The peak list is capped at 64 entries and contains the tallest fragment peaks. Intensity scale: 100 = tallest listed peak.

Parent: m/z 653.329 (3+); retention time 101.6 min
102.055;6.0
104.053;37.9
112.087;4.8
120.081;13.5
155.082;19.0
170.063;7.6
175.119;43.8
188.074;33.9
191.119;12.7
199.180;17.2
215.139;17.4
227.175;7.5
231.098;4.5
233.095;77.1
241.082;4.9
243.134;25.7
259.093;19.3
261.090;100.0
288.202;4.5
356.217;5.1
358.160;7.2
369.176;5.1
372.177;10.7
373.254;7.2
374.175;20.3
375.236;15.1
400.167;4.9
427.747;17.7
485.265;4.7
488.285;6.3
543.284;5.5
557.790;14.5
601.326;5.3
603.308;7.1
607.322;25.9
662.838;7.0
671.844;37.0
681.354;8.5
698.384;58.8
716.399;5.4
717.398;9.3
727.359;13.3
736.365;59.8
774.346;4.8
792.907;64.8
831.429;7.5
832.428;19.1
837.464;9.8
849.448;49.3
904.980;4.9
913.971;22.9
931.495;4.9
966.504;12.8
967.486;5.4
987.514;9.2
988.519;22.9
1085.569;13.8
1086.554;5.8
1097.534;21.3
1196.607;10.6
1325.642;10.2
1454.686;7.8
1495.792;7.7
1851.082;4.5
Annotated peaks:
102.055 E immonium
104.053 M immonium
112.087 R-NH3 immonium
175.119 y(1)
199.180 LL-CO internal
215.139 EL-CO internal
227.175 LL internal
231.098 EE-CO internal
233.095 a(2)
241.082 EE-H2O internal
243.134 EL internal
259.093 EE internal
261.090 b(2)
288.202 y(2)
356.217 ELL internal
358.160 EEV internal
372.177 LEE internal
374.175 b(3)
375.236 y(3)
427.747 y(7)++
485.265 ELLE internal
557.790 y(9)++
601.326 y(5)
607.322 y(10)++
662.838 y(11)-H2O++
671.844 y(11)++
681.354 y(6)-NH3
698.384 y(6)
727.359 y(12)-H2O++
736.365 y(12)++
792.907 y(13)++
837.464 y(7)-NH3
849.448 y(14)++
913.971 y(15)++
966.504 y(8)-NH3
1097.534 y(9)-NH3
1196.607 y(10)-NH3
1325.642 y(11)-NH3
Peptide call: MELLEEVMERPPESIR
Assignment confidence: 99%
Modified residues: none
Elemental formula: C83H140N22O28S2
Monoisotopic mass: 1956.9649 Da
Explained intensity: 78%
Stretches of unproven order: M8-E9, P12-E13
Looks chimeric with: AFPGVDLDDVVR/2 at m/z 651.84, with y(3) 373.254, y(4) 488.285, y(5) 603.308, y(6) 716.399, y(9) 987.514

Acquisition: Species sampled: Haloferax volcanii. Sample conditions: material: cytoplasmic extract, nickel affinity eluate; extract: His6-tag co-affinity isolation, tryptic digest. The proteins underwent trypsin digestion. Instrument and fragmentation method: LTQ Orbitrap Velos, HCD.